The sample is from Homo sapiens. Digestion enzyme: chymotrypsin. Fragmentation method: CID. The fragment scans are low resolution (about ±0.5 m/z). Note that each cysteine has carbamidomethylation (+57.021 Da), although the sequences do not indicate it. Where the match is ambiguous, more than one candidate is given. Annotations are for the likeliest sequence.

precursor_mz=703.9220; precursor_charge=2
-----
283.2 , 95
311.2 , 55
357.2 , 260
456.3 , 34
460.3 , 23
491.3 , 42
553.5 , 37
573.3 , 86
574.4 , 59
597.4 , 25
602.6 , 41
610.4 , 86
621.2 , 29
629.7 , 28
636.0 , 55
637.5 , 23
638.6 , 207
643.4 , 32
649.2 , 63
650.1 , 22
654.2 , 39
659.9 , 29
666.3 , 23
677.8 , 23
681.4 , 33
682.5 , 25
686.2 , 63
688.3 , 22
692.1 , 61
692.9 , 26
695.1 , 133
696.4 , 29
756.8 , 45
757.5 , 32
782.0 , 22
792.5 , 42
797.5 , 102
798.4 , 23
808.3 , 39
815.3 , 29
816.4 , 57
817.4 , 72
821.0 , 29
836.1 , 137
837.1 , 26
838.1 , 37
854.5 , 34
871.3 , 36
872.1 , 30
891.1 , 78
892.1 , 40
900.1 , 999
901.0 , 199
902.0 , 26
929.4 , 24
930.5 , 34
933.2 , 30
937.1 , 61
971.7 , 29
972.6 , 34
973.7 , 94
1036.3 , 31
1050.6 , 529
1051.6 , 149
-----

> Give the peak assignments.
357.2 y4, 456.3 y5 +V, 553.5 y6 +P, 610.4 y7 +G, 597.4 b5, 696.4 b6 +V, 797.5 b7 +T, 854.5 b8 +G, 1050.6 b10 +PV, 792.5 y9-18, 638.6 b13^2+ or y13-18^2+, 695.1 prec-18^2+, 798.4 b7 iso1, 1051.6 b10 iso1

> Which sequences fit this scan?
LVDIRVTGPVPGAL
Estimated confidence: 0.99
Next best: none

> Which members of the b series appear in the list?
b5, b6, b7, b8 and b10.

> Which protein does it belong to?
Multimerin-2 (MMRN2, Q9H8L6), residues 802 to 815.

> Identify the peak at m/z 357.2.
The ion y4 accounts for m/z 357.2: the last 4 residues (PGAL), charge 1+.